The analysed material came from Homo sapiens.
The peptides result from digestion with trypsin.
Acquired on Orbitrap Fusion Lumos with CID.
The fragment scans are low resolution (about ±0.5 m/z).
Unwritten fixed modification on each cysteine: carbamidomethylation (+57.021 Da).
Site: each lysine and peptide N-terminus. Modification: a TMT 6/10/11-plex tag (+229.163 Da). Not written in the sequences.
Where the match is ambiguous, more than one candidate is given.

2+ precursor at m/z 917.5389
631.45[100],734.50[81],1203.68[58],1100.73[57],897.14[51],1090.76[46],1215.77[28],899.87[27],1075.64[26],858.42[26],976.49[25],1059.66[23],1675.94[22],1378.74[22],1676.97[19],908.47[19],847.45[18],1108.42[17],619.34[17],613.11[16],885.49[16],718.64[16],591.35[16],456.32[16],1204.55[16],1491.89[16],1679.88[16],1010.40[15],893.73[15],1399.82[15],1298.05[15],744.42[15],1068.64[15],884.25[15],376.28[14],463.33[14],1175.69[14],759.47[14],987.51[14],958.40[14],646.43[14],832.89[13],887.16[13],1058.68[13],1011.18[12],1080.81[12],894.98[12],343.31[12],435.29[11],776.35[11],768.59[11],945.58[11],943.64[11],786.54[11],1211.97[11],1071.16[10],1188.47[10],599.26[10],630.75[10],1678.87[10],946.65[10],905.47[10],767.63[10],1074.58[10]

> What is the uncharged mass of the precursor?
The m/z less the proton mass (1.00728), all multiplied by 2, is 1833.063 Da.

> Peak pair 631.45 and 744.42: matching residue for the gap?
They sit 112.97 apart, and that matches leucine or isoleucine (L/I) (residue mass 113.08).

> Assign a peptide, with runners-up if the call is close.
LLYDLENLPASK - 0.99

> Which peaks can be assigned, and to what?
b1 (343.31); y1 (376.28); b2 (456.32); y2 (463.33); a3 (591.35); b3 (619.34); y4 (631.45); b4 (734.50); y5 (744.42); b5 (847.45); y6 (858.42); parent-H2O^2+ (908.47); b6-H2O (958.40); b6 (976.49); y7 (987.51); b7 (1090.76); y8 (1100.73); b8 (1203.68); b8 isotope (1204.55); y9 (1215.77); y10 (1378.74); y11 (1491.89)

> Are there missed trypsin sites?
No missed cleavages.

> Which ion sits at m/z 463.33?
That's y2 at m/z 463.33, in other words the last 2 residues (SK), charge 1+.